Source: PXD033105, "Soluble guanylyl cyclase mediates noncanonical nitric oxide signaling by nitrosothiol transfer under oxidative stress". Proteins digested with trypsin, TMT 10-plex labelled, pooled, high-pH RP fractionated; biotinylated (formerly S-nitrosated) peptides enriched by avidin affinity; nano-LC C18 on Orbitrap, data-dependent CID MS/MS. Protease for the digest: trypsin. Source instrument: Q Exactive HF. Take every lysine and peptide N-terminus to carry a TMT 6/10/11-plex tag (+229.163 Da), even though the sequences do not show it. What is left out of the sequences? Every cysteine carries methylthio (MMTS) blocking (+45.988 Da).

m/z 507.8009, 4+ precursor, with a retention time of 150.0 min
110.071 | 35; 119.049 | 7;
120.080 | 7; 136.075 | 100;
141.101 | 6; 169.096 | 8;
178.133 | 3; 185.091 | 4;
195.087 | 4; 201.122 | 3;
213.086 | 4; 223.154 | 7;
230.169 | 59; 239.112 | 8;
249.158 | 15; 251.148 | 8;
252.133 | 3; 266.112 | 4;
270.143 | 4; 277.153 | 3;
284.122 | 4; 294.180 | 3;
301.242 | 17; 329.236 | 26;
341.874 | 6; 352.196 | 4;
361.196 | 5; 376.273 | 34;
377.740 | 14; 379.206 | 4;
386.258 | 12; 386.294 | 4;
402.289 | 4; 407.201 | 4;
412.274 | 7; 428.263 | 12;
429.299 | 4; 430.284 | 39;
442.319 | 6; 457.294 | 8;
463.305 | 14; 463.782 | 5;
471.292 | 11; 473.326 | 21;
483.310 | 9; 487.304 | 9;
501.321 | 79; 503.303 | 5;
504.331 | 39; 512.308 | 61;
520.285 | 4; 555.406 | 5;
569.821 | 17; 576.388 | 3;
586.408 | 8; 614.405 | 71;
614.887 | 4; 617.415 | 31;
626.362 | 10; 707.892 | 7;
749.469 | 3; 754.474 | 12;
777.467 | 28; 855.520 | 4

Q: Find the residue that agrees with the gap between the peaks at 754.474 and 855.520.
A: Gap 101.046: threonine (T), residue mass 101.048.

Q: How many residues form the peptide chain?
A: Peptide length = 14 residues.

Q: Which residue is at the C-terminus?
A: K = lysine.

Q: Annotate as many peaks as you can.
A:
y1 +K: 376.273
y2 +Q: 504.331
y3 +L: 617.415
y4 +H: 754.474
y4^2: 377.740
y5 +T: 855.520
y5^2: 428.263
y6^2 +A: 463.782
y7^2 +P: 512.308
y7^3: 341.874
y8^2 +D: 569.821
y9^2 +I: 626.362
y10^2 +Y: 707.892
b1 +V: 329.236
b2 +T: 430.284
b3 +A: 501.321
b4 +I: 614.405
b5 +Y: 777.467
y2-17: 487.304
b2-18: 412.274
b3-18: 483.310
a1: 301.242
a2: 402.289
a3: 473.326
a4: 586.408
a5: 749.469
int(PA-28): 141.101
int(PA): 169.096
int(DP-28): 185.091
int(DP): 213.086
int(HL-28): 223.154
int(TH): 239.112
int(IY-28): 249.158
int(HL): 251.148
int(PAT-18): 252.133
int(PAT): 270.143
int(IY): 277.153
int(DPA): 284.122
int(THL): 352.196
int(HLQ): 379.206
int(PATH): 407.201
int(PATHL): 520.285
immonium H: 110.071
immonium Y: 136.075
whole tag: 230.169

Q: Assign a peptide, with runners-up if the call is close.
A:
  VTAIYIDPATHLQK | secure, 99%

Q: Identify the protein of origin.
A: Fatty acid synthase (Fasn, P12785, Rattus norvegicus), residues 1053 to 1066.

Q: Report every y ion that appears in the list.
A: y1, y2, y3, y4, y5, y6, y7, y8, y9 and y10.